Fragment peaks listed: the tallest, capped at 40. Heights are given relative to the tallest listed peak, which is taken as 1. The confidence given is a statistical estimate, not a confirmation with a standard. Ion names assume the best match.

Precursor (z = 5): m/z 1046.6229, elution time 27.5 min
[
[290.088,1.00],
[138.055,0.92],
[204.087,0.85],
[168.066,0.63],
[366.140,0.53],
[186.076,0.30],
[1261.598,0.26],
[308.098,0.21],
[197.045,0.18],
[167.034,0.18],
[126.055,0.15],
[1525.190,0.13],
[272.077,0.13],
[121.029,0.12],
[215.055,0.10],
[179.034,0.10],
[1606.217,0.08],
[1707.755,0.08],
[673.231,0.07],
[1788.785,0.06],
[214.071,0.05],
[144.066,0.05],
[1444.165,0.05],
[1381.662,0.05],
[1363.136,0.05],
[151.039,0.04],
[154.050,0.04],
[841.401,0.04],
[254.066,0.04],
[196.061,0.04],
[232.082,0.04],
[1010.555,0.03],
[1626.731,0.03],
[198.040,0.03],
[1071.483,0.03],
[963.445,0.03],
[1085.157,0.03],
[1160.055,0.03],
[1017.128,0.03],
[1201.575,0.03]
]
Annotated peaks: no ion series assigned
Leading candidate: unidentified
Neutral mass: 5228.078 Da

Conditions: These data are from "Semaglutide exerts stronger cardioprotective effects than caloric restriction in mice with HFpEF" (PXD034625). The sample was prepared from Mus musculus. Sample conditions: material: blood plasma. Proteins were digested with trypsin. The method of fragmentation was HCD.